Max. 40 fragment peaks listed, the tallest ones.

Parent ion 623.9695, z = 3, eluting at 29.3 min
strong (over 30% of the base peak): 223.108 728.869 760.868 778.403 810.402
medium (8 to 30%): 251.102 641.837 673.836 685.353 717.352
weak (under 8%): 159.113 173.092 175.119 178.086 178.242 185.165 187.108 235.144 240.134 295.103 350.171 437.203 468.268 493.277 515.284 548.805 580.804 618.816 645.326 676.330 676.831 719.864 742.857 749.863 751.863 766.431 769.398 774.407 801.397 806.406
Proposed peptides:
* SYVSSGEMM[Oxidation]VGGLAPGRR (confidence 0.85)
* SYVSSGEM[Oxidation]MVGGLAPGRR (confidence 0.05)
The fragments leave the site open.
Mods: oxidation on M9
Elemental formula: C77H128N24O26S2
Theoretical neutral mass: 1868.8873 Da
Share of listed intensity explained: 91%
From protein: Glial fibrillary acidic protein (GFAP, P14136)
Residues: 13-30
Order not shown by the fragments: S1-Y2, M9-R17
What each peak is for the leading candidate:
175.119: y1
515.284: y10^2
580.804: y11^2
645.326: y12^2
673.836: y13^2
717.352: y14^2
760.868: y15^2
810.402: y16^2
251.102: b2
350.171: b3
437.203: b4
468.268: y4-17
766.431: y8-17
548.805: y11-64^2
641.837: y13-64^2
685.353: y14-64^2
728.869: y15-64^2
751.863: y15-18^2
778.403: y16-64^2
801.397: y16-18^2
223.108: a2
159.113: int. VS-28
187.108: int. VS

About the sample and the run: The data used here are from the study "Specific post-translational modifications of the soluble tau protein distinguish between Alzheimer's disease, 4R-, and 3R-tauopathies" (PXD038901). Organism: Homo sapiens. enzyme=trypsin. Data were collected with HCD fragmentation on Orbitrap Fusion Lumos.